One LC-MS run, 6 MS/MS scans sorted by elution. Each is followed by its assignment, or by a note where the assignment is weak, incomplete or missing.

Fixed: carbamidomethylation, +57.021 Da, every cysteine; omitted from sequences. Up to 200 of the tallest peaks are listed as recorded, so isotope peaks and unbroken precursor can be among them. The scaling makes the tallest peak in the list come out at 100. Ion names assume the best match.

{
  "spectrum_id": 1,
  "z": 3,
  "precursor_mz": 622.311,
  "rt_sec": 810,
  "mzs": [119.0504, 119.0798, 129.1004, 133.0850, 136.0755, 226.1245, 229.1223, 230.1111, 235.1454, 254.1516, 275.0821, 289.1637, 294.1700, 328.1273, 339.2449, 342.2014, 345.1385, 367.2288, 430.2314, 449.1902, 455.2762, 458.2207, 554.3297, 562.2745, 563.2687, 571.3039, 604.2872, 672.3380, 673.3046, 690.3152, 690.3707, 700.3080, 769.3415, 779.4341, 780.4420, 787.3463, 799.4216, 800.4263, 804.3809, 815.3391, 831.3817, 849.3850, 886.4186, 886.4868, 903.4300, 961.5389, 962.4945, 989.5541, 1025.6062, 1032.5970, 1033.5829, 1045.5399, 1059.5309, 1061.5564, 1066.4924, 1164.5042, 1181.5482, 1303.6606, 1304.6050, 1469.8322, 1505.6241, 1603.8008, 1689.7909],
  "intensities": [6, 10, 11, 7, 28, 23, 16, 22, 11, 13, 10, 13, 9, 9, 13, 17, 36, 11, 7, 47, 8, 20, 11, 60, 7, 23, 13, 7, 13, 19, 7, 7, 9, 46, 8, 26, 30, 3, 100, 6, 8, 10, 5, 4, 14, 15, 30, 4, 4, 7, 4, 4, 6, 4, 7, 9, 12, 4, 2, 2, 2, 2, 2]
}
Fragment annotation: 804.3809 y(6), 562.2745 y(4), 449.1902 y(3), 345.1385 b(3), 799.4216 b(7), 962.4945 b(8), 136.0755 immonium Y, 787.3463 y(6)-NH3, 571.3039 b(5), 230.1111 b(2), 458.2207 b(4), 342.2014 internal DLI, 903.4300 y(7), 289.1637 y(2), 673.3046 y(5)-NH3, 1181.5482 y(9), 275.0821 internal CN, 1164.5042 y(9)-NH3, 1066.4924 y(8), 430.2314 a(4), 886.4186 y(7)-NH3, 1303.6606 b(11), 1061.5564 b(9), 800.4263 b(7) 13C
Proposed peptides:
#1 TQDLILDYVNQLCNR, firm, 99%
Theoretical neutral mass: 1863.9149 Da; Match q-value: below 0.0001; Neutral mass: 1863.911 Da

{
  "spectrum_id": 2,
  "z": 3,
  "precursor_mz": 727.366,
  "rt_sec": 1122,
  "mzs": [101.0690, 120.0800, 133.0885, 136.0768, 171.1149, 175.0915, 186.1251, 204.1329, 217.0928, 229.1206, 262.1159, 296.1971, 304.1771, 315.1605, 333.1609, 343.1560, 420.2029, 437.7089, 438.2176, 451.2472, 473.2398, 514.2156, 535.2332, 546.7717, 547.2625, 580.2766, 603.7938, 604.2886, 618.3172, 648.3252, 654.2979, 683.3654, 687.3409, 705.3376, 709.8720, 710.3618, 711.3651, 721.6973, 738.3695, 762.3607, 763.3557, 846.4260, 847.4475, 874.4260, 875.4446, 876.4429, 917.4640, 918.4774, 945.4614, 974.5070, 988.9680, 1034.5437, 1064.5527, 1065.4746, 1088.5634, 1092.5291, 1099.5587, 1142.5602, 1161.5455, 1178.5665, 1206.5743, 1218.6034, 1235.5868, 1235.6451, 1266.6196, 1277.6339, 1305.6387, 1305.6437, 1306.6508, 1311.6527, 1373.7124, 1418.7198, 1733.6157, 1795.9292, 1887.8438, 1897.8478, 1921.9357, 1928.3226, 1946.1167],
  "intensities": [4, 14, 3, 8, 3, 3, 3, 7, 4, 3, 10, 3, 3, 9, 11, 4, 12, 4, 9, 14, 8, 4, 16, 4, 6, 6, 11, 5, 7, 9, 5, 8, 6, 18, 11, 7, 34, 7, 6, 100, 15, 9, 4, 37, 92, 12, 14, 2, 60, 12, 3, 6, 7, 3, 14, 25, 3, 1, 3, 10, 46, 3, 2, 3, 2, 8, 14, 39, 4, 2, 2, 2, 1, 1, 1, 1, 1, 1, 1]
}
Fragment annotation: 762.3607 y(8), 875.4446 y(9), 945.4614 b(7), 1206.5743 b(9), 1305.6437 b(10), 874.4260 b(6), 711.3651 b(5), 1092.5291 b(8), 705.3376 y(7), 535.2332 y(5), 1088.5634 y(11), 451.2472 b(3), 120.0800 immonium F, 917.4640 a(7), 974.5070 y(10), 876.4429 y(9) 13C, 420.2029 y(4), 603.7938 b(9) 2+, 709.8720 b(11) 2+, 846.4260 a(6), 315.1605 y(3)-H2O, 648.3252 y(6), 136.0768 immonium Y, 473.2398 b(7) 2+, 683.3654 a(5), 204.1329 y(2), 618.3172 y(12) 2+, 721.6973 prec-NH3 3+, 738.3695 b(12) 2+, 687.3409 y(7)-H2O, 546.7717 b(8) 2+, 1306.6508 b(10) 13C, 437.7089 b(6) 2+, 229.1206 internal LD, 304.1771 b(2), 988.9680 b(17) 2+, 1218.6034 y(12)-NH3, 186.1251 y(2)-H2O, 1235.6451 y(12), 1418.7198 b(11)
Proposed peptides:
#1 RFFPYYAFNVLGGLDSEGK, firm, 99%
Theoretical neutral mass: 2179.0738 Da; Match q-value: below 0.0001; Neutral mass: 2179.076 Da

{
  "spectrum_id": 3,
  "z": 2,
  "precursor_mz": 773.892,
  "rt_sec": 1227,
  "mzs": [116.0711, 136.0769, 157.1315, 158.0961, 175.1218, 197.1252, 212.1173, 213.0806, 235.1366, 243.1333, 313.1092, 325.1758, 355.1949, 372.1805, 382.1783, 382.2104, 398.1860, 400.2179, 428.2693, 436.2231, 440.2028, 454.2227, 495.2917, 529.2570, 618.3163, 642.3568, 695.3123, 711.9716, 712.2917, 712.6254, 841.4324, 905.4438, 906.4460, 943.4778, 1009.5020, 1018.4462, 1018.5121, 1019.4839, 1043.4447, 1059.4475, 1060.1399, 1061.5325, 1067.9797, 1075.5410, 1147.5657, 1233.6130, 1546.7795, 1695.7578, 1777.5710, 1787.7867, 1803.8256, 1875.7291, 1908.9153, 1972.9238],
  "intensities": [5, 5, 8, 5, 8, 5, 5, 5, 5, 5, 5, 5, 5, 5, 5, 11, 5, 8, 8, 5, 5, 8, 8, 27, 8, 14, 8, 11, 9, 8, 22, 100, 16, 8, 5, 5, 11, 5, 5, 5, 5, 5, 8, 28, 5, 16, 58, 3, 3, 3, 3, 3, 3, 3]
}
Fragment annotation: 905.4438 y(9), 1546.7795 prec, 1075.5410 y(11), 529.2570 b(6), 906.4460 y(9) 13C, 1233.6130 y(13), 642.3568 b(7), 1018.5121 y(10), 157.1315 a(2), 454.2227 b(5)-H2O, 695.3123 y(7), 243.1333 internal LE, 355.1949 internal PLGS, 436.2231 y(4)
Proposed peptides:
#1 ALESAGLPLGSDAM[Oxidation]AK, good, 90%
Theoretical neutral mass: 1545.7709 Da; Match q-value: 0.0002; Neutral mass: 1545.769 Da

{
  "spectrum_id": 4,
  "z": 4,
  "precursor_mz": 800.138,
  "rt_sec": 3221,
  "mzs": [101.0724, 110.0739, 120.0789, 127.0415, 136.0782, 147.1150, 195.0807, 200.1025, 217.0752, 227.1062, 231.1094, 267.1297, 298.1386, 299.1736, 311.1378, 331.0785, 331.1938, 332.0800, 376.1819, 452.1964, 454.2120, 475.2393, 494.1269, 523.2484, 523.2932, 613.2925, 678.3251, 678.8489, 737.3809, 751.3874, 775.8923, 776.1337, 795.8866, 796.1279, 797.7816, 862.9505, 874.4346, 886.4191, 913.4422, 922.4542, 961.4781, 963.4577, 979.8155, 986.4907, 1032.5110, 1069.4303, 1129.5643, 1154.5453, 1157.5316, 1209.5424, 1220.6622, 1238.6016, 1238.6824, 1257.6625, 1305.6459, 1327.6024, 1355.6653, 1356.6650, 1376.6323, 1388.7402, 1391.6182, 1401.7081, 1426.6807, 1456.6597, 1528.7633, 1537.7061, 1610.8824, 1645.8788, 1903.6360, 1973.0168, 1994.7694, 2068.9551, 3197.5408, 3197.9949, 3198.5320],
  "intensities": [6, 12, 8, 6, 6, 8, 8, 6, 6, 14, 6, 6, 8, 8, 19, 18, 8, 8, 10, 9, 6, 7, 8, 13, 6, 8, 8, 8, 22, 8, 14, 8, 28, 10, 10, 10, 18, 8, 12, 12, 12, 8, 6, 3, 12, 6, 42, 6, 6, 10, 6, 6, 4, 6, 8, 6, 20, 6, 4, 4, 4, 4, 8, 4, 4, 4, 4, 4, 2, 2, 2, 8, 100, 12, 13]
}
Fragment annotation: 1129.5643 y(10), 795.8866 prec-NH3 4+, 737.3809 y(6), 1355.6653 y(12), 311.1378 b(3)-H2O, 874.4346 y(7), 523.2484 y(4), 922.4542 y(17)-H2O 2+, 961.4781 y(8), 110.0739 immonium H, 1032.5110 y(9), 862.9505 y(16) 2+, 376.1819 y(3), 678.3251 y(12) 2+, 120.0789 immonium F, 147.1150 y(1), 298.1386 internal APE, 299.1736 internal GLQ, 886.4191 b(15) 2+, 1426.6807 y(13), 2068.9551 b(18), 1356.6650 y(12) 13C, 101.0724 immonium Q, 1257.6625 y(23)-H3PO4 2+, 1456.6597 b(12)-NH3, 1537.7061 y(14)-NH3
Proposed peptides:
#1 EAQWAT[Phospho]AQRTLHGLQAPEPASHTLFNDK, good, 85%
Theoretical neutral mass: 3196.5091 Da; Neutral mass: 3196.523 Da

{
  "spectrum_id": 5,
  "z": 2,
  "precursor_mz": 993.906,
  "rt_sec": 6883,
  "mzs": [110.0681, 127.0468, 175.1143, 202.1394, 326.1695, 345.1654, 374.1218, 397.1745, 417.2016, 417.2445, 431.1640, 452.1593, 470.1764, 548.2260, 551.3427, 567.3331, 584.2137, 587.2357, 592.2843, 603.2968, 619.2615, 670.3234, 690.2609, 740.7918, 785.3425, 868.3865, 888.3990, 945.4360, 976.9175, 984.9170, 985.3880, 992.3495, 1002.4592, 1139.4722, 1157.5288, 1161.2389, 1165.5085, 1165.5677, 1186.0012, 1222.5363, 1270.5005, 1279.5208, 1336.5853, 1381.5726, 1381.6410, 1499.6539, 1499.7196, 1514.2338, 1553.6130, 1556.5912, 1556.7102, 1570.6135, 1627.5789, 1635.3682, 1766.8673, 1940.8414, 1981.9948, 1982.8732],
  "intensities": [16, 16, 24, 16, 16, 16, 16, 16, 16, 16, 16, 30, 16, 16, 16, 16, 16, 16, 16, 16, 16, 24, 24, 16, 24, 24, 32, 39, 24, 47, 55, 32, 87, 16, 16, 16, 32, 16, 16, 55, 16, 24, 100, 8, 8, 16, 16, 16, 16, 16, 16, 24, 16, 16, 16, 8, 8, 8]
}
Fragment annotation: 1336.5853 y(16), 1002.4592 y(12), 985.3880 prec-NH3 2+, 1222.5363 y(14), 984.9170 prec-H2O 2+, 945.4360 y(11), 1165.5085 y(13), 888.3990 y(10), 690.2609 b(9)-H2O, 1570.6135 b(20), 603.2968 y(5), 1270.5005 b(17), 1499.6539 y(17)
Proposed peptides:
#1 GGDGSGGYGGGYGGGGGGGWGGQR, good, 90%
Theoretical neutral mass: 1985.8001 Da; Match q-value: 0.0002; Neutral mass: 1985.797 Da

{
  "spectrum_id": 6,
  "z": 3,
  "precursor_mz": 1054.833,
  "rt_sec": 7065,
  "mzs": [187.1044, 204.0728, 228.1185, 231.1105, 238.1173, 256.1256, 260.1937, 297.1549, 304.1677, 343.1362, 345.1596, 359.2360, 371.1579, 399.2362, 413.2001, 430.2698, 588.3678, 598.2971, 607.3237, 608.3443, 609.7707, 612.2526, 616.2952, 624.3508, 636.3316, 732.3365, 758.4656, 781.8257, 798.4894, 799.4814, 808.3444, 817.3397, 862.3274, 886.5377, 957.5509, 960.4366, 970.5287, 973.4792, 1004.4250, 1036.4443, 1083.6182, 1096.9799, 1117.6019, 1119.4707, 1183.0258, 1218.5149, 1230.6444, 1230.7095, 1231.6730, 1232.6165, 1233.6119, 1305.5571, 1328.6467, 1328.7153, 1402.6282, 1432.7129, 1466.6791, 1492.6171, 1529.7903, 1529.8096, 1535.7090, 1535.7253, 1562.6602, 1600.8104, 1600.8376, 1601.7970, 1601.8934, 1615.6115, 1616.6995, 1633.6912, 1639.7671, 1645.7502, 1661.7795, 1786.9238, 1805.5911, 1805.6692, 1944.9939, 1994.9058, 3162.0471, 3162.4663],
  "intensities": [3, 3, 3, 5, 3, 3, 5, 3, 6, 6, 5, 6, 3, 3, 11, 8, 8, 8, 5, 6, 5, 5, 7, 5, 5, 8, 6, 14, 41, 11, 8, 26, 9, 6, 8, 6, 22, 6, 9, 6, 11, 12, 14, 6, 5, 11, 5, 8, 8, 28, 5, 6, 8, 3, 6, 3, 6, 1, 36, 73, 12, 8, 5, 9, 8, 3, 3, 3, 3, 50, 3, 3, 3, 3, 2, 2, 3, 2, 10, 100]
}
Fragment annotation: 3162.4663 prec, 1633.6912 b(17), 798.4894 y(8), 1529.7903 y(15), 1232.6165 y(12), 817.3397 b(17) 2+, 970.5287 y(10), 781.8257 b(16) 2+, 1117.6019 y(11), 1096.9799 b(22) 2+, 1535.7090 b(17)-H3PO4, 1218.5149 b(12), 1004.4250 b(10), 808.3444 b(17)-H2O 2+, 430.2698 y(4), 1600.8376 y(16), 359.2360 y(3), 1119.4707 b(11), 1305.5571 b(13), 1402.6282 b(29) 2+, 1183.0258 b(24) 2+, 609.7707 b(12) 2+, 1233.6119 y(12) 13C, 1562.6602 b(16), 371.1579 internal PDSA, 1786.9238 y(18), 1944.9939 y(20)
Proposed peptides:
#1 S[Phospho]PRPDSAAAADVSADAAPSLDFGDPASLAALR, fair, 80%
#2 SPRPDS[Phospho]AAAADVSADAAPSLDFGDPASLAALR, speculative, 5%
Same sequence; the site is what is uncertain.
Neutral mass: 3161.477 Da

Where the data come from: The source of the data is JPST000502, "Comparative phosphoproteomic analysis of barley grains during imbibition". The study asks how after-ripening, which reduces grain dormancy, changes phosphosignaling in barley embryos during water imbibition. Freshly harvested and after-ripened half-grains were imbibed for 0, 1, 3 and 10 h, and the phosphoproteomes of the dissected embryos were compared. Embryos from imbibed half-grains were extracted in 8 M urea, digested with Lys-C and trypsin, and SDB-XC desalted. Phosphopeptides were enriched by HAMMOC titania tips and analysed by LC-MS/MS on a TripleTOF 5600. The protein sample was treated with trypsin for digestion. Data acquired on TripleTOF 5600.